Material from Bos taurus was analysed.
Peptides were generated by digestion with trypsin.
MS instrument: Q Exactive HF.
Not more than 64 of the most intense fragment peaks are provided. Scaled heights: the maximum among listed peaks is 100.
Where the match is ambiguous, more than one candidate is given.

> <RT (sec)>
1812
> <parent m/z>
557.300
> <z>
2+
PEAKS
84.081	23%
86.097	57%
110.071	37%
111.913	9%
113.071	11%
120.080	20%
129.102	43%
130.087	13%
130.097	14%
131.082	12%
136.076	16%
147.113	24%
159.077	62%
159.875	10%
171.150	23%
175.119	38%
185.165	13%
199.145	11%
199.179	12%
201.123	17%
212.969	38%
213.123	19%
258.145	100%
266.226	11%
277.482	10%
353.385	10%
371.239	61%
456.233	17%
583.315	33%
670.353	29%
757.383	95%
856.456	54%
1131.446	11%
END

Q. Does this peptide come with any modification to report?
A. None.

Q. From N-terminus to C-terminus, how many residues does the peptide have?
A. It contains 11 residues.

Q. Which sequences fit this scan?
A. SAVVSSPDPVR
Confidence: 0.99

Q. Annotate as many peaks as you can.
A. b3 258.145; y7 757.383; b2 159.077; y3 371.239; y8 856.456; y1 175.119; y5 583.315; y6 670.353; int(VV-CO) 171.150; a2 131.082; int(VV) 199.145

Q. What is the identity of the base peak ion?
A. The ion b3 accounts for m/z 258.145: the first 3 residues (SAV), charge 1+.

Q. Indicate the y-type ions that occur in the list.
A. y1, y3, y5, y6, y7 and y8.

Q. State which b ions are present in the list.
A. b2 and b3.

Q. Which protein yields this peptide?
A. Acyl-coenzyme A synthetase ACSM1, mitochondrial (ACSM1, Q9BEA2), residues 497 to 507 (shared; other genes: 1).